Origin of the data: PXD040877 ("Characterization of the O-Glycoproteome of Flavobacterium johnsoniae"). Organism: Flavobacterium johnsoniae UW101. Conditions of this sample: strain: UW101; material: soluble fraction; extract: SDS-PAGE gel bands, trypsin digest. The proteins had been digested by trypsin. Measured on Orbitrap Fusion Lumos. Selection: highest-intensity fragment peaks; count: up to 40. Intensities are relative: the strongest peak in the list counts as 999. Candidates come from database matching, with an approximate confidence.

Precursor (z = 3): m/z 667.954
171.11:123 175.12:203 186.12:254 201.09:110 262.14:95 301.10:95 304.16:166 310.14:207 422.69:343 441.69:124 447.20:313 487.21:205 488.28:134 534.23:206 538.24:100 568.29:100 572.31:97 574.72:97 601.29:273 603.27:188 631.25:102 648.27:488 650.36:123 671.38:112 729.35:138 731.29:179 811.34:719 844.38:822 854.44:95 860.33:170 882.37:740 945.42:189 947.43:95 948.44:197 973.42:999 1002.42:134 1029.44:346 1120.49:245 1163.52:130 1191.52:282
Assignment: ISREDQDEFAYNSHM(+31.99)K - 60%
Matched peaks:
mz,ion
301.10,int. HM(+31.99)
310.14,y2
422.69,b7++
441.69,y7++
447.20,y3
487.21,b8++
534.23,y4
601.29,b5
631.25,y5-NH3
648.27,y5
729.35,b6
811.34,y6
844.38,b7
882.37,y7
945.42,a8
973.42,b8
1029.44,y8
1120.49,b9
1163.52,a10
1191.52,b10